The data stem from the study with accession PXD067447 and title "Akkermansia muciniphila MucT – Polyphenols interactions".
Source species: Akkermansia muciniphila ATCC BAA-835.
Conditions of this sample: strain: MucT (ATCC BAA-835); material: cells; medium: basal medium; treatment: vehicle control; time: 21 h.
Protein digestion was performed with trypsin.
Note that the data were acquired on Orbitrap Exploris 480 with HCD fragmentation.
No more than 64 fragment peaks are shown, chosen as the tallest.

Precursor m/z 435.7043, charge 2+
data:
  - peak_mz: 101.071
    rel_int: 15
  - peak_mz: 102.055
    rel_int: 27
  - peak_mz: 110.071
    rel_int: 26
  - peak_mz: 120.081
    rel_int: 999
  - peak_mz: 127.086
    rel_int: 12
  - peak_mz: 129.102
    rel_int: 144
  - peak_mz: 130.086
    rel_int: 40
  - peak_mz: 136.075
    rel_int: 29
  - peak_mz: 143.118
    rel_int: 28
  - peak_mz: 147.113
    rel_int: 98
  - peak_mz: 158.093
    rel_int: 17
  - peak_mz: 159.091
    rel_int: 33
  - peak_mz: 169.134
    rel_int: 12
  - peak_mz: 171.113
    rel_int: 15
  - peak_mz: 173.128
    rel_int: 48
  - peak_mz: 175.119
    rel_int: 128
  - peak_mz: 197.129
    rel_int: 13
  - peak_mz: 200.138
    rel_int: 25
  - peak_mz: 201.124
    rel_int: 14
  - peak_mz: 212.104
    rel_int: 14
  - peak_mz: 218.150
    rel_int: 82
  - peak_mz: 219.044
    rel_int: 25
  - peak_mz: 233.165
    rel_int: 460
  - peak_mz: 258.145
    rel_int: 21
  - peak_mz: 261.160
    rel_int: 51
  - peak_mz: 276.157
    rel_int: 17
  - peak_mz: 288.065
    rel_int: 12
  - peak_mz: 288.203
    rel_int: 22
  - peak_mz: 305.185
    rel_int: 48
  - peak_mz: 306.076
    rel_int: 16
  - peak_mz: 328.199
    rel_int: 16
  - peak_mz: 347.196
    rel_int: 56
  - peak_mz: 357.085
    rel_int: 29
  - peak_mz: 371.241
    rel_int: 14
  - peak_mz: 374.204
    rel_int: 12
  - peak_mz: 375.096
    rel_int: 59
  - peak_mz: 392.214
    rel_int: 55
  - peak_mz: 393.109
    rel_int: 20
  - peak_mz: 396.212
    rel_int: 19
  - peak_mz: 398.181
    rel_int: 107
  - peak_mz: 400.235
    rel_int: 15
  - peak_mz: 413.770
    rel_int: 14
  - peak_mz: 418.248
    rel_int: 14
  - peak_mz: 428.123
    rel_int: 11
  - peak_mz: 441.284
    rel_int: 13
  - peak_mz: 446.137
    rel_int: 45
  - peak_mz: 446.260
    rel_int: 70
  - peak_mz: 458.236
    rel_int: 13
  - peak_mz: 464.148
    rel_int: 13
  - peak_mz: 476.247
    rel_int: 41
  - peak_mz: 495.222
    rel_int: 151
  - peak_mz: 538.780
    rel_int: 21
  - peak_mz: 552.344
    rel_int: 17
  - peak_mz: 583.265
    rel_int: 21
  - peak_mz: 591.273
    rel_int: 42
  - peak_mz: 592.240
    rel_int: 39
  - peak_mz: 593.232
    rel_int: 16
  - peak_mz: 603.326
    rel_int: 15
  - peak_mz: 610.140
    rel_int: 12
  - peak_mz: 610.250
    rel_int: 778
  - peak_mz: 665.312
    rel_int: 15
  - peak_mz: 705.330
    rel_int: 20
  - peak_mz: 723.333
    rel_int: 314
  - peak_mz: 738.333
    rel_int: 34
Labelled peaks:
| m/z | ion |
|---|---|
| 147.113 | y1 +K |
| 218.150 | y2 +A |
| 305.185 | y3 +S |
| 392.214 | y4 +S |
| 495.222 | y5 +C |
| 610.250 | y6 +D |
| 723.333 | y7 +L |
| 261.160 | b2 +FL |
| 129.102 | y1-H2O |
| 130.086 | y1-NH3 |
| 201.124 | y2-NH3 |
| 374.204 | y4-H2O |
| 592.240 | y6-H2O |
| 705.330 | y7-H2O |
| 233.165 | a2 |
| 219.044 | DC internal |
| 288.065 | DCS-H2O internal |
| 306.076 | DCS internal |
| 393.109 | DCSS internal |
| 120.081 | imm(F) |
Possible identities: {"FLDCSSAK": "99%"}
Molecular formula: C37H59N9O13S | Calculated mass: 869.3953 Da | Mass error: -1.4 ppm | Explained intensity: 73% | Bonds covered: 7 of 7 | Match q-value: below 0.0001 | Source protein: L-aspartate oxidase (Amuc_1079, B2UR20) | Protein positions: 36-43 | Protein's organism: Akkermansia muciniphila
Likely also present: AKQIQFDETAR (3+), giving y1 175.119, b2 200.138, b3 328.199, b4 441.284, y4 476.247, y5 591.273